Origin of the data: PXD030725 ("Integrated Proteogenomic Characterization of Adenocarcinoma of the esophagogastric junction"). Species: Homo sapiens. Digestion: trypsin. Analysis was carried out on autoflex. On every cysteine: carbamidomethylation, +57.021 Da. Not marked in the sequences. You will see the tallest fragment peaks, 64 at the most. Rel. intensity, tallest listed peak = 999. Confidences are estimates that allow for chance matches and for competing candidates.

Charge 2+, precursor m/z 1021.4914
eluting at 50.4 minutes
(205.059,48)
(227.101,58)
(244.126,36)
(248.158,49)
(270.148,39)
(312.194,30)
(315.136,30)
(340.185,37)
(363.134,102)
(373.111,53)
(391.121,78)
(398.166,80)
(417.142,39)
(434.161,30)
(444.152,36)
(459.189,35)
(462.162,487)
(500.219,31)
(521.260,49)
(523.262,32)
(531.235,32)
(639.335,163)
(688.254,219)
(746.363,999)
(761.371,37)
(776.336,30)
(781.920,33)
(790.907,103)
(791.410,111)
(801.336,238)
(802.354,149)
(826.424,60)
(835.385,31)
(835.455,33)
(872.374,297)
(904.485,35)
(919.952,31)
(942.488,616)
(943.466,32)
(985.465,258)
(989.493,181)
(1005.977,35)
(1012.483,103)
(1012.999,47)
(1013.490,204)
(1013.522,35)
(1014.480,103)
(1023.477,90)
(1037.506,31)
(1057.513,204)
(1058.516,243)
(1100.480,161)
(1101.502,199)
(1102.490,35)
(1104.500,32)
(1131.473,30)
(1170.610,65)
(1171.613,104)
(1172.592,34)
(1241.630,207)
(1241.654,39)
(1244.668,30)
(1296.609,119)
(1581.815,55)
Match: M(+15.99)GGEAPELALDPVPQDASTK
Confidence in the match: almost certain
Monoisotopic mass: 2040.9674 Da; Intensity explained: 71%; Bond coverage: 11 of 19; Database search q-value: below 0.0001; Protein: Apoptosis regulator BAX (BAX, Q07812); Neutral mass: 2040.968 Da; Stretches of unproven order: M1-G2, G3-E4, P6-E7, P12-V13, P14-Q15, D16-S18, T19-K20
Interpreted peaks:
(205.059,48) (b2)
(227.101,58) (int PE)
(244.126,36) (?)
(248.158,49) (y2)
(270.148,39) (?)
(312.194,30) (?)
(315.136,30) (?)
(340.185,37) (int PEL)
(363.134,102) (?)
(373.111,53) (b4-H2O)
(391.121,78) (b4)
(398.166,80) (b5-CH4SO)
(417.142,39) (?)
(434.161,30) (?)
(444.152,36) (b5-H2O)
(459.189,35) (?)
(462.162,487) (b5)
(500.219,31) (?)
(521.260,49) (y5)
(523.262,32) (?)
(531.235,32) (?)
(639.335,163) (int PELALD)
(688.254,219) (b7)
(746.363,999) (y7)
(761.371,37) (?)
(776.336,30) (?)
(781.920,33) (?)
(790.907,103) (y15^2)
(791.410,111) (y15^2 M+1)
(801.336,238) (b8)
(802.354,149) (?)
(826.424,60) (y16^2)
(835.385,31) (?)
(835.455,33) (?)
(872.374,297) (b9)
(904.485,35) (?)
(919.952,31) (?)
(942.488,616) (y9)
(943.466,32) (?)
(985.465,258) (b10)
(989.493,181) (?)
(1005.977,35) (?)
(1012.483,103) (prec-H2O^2)
(1012.999,47) (?)
(1013.490,204) (?)
(1013.522,35) (?)
(1014.480,103) (?)
(1023.477,90) (?)
(1037.506,31) (?)
(1057.513,204) (y10)
(1058.516,243) (y10 M+1)
(1100.480,161) (b11)
(1101.502,199) (?)
(1102.490,35) (?)
(1104.500,32) (?)
(1131.473,30) (?)
(1170.610,65) (y11)
(1171.613,104) (?)
(1172.592,34) (?)
(1241.630,207) (y12)
(1241.654,39) (?)
(1244.668,30) (?)
(1296.609,119) (b13)
(1581.815,55) (?)